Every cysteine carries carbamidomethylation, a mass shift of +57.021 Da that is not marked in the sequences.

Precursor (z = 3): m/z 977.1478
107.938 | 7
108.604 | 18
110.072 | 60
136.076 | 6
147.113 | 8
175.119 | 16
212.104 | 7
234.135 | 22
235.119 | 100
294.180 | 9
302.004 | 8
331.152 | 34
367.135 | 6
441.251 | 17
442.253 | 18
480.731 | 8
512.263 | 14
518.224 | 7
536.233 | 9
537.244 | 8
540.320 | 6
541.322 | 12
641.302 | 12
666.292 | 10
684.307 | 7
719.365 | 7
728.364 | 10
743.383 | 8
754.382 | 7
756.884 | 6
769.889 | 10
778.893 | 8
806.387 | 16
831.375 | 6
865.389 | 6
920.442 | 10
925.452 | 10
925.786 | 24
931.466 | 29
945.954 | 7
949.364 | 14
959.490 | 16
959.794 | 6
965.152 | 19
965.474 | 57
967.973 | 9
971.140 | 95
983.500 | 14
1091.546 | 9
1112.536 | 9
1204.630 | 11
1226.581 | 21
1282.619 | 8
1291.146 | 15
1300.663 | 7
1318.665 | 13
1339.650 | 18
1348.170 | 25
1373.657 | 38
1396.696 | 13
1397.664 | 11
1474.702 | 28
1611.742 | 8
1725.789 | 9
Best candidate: HPNGTQETILLNHTFNETQIEW(kyn)FR (strong, 90%)
PTMs: oxidation to kynurenine on W22 | Formula: C130H193N37O41 | Theoretical neutral mass: 2928.4155 Da | Share of listed intensity explained: 70% | Bond coverage: 16 of 23 | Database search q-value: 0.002 | From protein: Aconitate hydratase, mitochondrial (ACO2, Q99798) | Precursor neutral mass: 2928.422 Da | Order not shown by the fragments: G4-T8, T18-Q19, W22-F23
Peak identities:
m/z 175.12: y(1)
m/z 512.26: y(3)
m/z 641.30: y(4)
m/z 754.38: y(5)
m/z 983.50: y(7)
m/z 1112.54: y(8)
m/z 1226.58: y(9)
m/z 1373.66: y(10)
m/z 1474.70: y(11)
m/z 1611.74: y(12)
m/z 806.39: y(12)^2
m/z 1725.79: y(13)
m/z 1291.15: y(21)^2
m/z 1348.17: y(22)^2
m/z 1396.70: y(23)^2
m/z 931.47: y(23)^3
m/z 235.12: b(2)
m/z 865.39: b(8)
m/z 1091.55: b(10)
m/z 1204.63: b(11)
m/z 1318.67: b(12)
m/z 728.36: b(13)^2
m/z 778.89: b(14)^2
m/z 965.47: y(7)-H2O
m/z 967.97: y(15)-NH3^2
m/z 1282.62: y(21)-NH3^2
m/z 1339.65: y(22)-NH3^2
m/z 331.15: b(3)-H2O
m/z 480.73: b(9)-H2O^2
m/z 1300.66: b(12)-H2O
m/z 719.37: b(13)-H2O^2
m/z 769.89: b(14)-H2O^2
m/z 971.14: precursor-H2O^3
m/z 212.10: PN internal
m/z 110.07: Imm-H

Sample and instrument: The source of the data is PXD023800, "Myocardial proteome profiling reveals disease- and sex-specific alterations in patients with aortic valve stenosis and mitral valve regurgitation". The sample was taken from Homo sapiens. The sample: run type: pooled QC; method: Q Exactive HF-X, label-free data-dependent acquisition, unfractionated. The proteins had been digested by trypsin. Precursors were fragmented using HCD.